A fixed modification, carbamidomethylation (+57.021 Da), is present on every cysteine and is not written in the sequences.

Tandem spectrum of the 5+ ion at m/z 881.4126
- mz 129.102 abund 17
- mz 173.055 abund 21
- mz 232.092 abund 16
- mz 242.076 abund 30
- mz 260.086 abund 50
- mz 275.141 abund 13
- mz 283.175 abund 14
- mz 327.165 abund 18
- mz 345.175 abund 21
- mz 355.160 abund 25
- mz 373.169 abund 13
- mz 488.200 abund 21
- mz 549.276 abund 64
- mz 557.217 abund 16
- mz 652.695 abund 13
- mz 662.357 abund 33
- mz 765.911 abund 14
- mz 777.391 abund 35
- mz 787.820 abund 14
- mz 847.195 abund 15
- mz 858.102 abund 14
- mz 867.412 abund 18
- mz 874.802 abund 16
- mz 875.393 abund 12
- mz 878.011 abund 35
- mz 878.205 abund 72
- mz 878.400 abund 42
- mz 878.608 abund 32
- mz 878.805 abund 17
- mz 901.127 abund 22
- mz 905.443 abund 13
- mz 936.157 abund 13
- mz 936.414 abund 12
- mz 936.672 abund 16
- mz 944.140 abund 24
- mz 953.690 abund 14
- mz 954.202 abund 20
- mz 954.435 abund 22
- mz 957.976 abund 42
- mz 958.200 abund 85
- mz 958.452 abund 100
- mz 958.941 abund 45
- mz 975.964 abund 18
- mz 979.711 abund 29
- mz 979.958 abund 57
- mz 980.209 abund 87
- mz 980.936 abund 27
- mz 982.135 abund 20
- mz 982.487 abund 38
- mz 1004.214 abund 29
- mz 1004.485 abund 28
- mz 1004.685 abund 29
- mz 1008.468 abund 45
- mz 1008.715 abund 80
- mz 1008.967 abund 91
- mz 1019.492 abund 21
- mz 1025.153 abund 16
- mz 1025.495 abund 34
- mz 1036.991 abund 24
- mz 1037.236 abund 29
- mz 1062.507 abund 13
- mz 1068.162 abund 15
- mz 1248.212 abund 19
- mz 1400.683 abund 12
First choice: N[Deamidated]GSLDSPGKQDTEEDEEEDEKDKGKLKPNLGNGADLPNYR
How sure: good, 90%
Modifications: deamidation on N1 | Formula: C182H288N52O75 | Share of listed intensity explained: 36% | Bond coverage: 14 of 39
Peaks accounted for:
m/z 549.276: y4
m/z 275.141: y4^2+
m/z 662.357: y5
m/z 777.391: y6
m/z 905.443: y8
m/z 1019.492: y9
m/z 1400.683: y13
m/z 982.135: y26^3+
m/z 1025.153: y27^3+
m/z 1068.162: y28^3+
m/z 173.055: b2
m/z 260.086: b3
m/z 373.169: b4
m/z 488.200: b5
m/z 787.820: b15^2+
m/z 242.076: b3-18
m/z 355.160: b4-18
m/z 557.217: b6-18
m/z 232.092: a3
m/z 345.175: a4
m/z 878.011: precursor-17^5+
m/z 283.175: int. PGK
m/z 878.205: precursor-17^5+ isotope
m/z 878.400: precursor-17^5+ 2nd isotope
m/z 878.608: precursor-17^5+ 3rd isotope
m/z 1025.495: y27^3+ isotope

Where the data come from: The biological material was derived from Homo sapiens. Recorded for this sample: extract: whole proteome; method: triplex SILAC (light/medium/heavy), basic reversed-phase fractionation, Q Exactive; silac mix: light lenalidomide 1 uM, medium lenalidomide 10 uM, heavy DMSO; fraction: 16. Enzymatic digestion was performed using trypsin. Method used for fragmentation: HCD.